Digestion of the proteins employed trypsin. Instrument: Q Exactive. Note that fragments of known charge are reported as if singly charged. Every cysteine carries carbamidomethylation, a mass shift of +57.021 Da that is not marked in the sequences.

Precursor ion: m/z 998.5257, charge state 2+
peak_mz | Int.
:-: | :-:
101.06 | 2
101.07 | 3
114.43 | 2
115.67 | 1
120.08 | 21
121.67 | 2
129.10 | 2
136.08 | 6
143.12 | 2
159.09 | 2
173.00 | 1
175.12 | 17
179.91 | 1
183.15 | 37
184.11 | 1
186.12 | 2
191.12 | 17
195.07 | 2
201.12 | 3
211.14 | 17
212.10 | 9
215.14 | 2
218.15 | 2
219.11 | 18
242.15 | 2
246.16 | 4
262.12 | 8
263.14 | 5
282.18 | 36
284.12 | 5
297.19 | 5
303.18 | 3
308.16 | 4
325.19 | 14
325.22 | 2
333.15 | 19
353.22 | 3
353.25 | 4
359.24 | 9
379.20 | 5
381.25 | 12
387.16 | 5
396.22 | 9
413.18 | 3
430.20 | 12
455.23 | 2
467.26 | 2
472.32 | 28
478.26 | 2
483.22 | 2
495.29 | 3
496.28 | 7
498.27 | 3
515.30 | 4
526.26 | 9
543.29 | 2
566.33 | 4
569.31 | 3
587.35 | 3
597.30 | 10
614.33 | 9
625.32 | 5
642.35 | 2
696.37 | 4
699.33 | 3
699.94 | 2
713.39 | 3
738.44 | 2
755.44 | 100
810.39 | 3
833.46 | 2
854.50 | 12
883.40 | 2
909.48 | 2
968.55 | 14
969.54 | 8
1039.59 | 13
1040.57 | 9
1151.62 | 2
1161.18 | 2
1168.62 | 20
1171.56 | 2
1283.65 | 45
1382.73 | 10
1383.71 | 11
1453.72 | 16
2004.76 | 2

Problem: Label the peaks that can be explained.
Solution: y1 +R = 175.12, y2 +A = 246.16, y3 +L = 359.24, y4 +I = 472.32, y5 +D = 587.35, y7 +PA = 755.44, y8 +V = 854.50, y9 +N = 968.55, y10 +A = 1039.59, y11 +E = 1168.62, y12 +D = 1283.65, y13 +V = 1382.73, b2 +AF = 219.11, b3 +N = 333.15, b4 +P = 430.20, b5 +I = 543.29, b6 +A = 614.33, b7 +V = 713.39, y11-NH3 = 1151.62, b4-NH3 = 413.18, b5-NH3 = 526.26, b6-NH3 = 597.30, b7-NH3 = 696.37, a2 = 191.12, a5 = 515.30, PI-CO internal = 183.15, NP-CO internal = 184.11, PI internal = 211.14, NP internal = 212.10, FN internal = 262.12, PIA internal = 282.18, PAD internal = 284.12, NPI internal = 325.19, PIAV internal = 381.25, NPIA internal = 396.22, PIAVD internal = 496.28, PIAVDE internal = 625.32, imm F = 120.08

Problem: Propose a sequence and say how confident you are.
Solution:
#1 AFNPIAVDEANVPADILAR | high

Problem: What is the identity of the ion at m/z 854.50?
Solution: The peak at m/z 854.50 is assigned to y8, which represents the last 8 residues (VPADILAR), charge 1+.

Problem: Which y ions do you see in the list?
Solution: y1, y2, y3, y4, y5, y7, y8, y9, y10, y11, y12 and y13.